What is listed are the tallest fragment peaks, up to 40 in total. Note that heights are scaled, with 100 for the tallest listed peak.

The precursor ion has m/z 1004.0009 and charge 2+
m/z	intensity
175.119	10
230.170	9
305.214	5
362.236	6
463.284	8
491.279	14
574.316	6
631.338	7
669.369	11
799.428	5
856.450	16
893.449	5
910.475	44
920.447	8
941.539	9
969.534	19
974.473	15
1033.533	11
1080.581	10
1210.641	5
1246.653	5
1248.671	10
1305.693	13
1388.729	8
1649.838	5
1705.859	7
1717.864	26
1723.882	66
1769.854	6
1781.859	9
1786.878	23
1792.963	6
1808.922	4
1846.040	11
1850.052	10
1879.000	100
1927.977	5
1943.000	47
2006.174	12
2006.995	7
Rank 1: [TMTpro]-GEM[Oxidation]GPAGIP[Oxidation]GAP[Oxidation]GLM[Oxidation]GAR, 35%
Measured neutral mass: 2005.987 Da
Peak assignments: y1+ (175.119) | y10+ (974.473) | b1+ (362.236) | b2+ (491.279) | b7+ (920.447) | b8+ (1033.533) | y7-CH4SO+ (669.369) | y10-CH4SO+ (910.475) | y12-CH4SO+ (1080.581) | y14-CH4SO+ (1248.671) | y15-CH4SO+ (1305.693) | b3-CH4SO+ (574.316) | b4-CH4SO+ (631.338) | b6-CH4SO+ (799.428) | b7-CH4SO+ (856.450) | b8-CH4SO+ (969.534) | b11-CH4SO+ (1210.641) | a2+ (463.284) | precursor+ (2006.995) | cleaved tag (305.214)

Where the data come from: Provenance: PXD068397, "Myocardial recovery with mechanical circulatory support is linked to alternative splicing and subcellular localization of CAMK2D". Organism(s): Homo sapiens. Peptides were produced with trypsin as the protease. Tandem mass spectra were obtained on Q Exactive HF-X. These are deconvoluted peaks, so an ion of higher charge, the precursor included, can appear at its 1+ m/z.